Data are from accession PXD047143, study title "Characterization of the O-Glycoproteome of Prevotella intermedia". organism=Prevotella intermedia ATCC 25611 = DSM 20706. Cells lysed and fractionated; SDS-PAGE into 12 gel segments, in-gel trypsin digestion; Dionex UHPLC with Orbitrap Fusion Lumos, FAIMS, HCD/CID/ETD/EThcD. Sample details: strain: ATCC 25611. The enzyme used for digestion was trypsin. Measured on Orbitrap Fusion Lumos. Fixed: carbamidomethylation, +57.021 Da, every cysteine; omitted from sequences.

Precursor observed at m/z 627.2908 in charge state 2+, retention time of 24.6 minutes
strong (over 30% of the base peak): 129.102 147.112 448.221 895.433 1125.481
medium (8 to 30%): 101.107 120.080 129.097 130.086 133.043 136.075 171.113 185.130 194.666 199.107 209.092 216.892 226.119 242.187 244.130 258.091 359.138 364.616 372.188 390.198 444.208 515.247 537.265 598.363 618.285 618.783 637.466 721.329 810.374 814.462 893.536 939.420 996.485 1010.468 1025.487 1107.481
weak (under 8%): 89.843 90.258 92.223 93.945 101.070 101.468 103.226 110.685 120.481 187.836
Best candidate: KDAEAW(+15.99)FNEK [good]
Mods: oxidation on W6
Formula: C56H80N14O19
Precursor mass error: -4.3 ppm
Matched intensity: 54%
Cleavages seen: 8 of 9
Protein: Keratin, type I cytoskeletal 10 (KRT10, P13645)
Organism: Homo sapiens
Residues whose order the peaks leave open: N8-E9
Ions assigned: 101.107 a_1 | 120.080 imm. F | 129.102 y_1-H2O | 130.086 y_1-NH3 | 147.112 y_1 | 226.119 b_2-H2O | 244.130 b_2 | 372.188 y_3-H2O | 390.198 y_3 | 444.208 b_4 | 515.247 b_5 | 537.265 y_4 | 618.285 prec-H2O++ | 618.783 prec-NH3++ | 721.329 y_5-H2O | 810.374 y_6 | 939.420 y_7 | 1010.468 y_8 | 1107.481 b_9 | 1125.481 y_9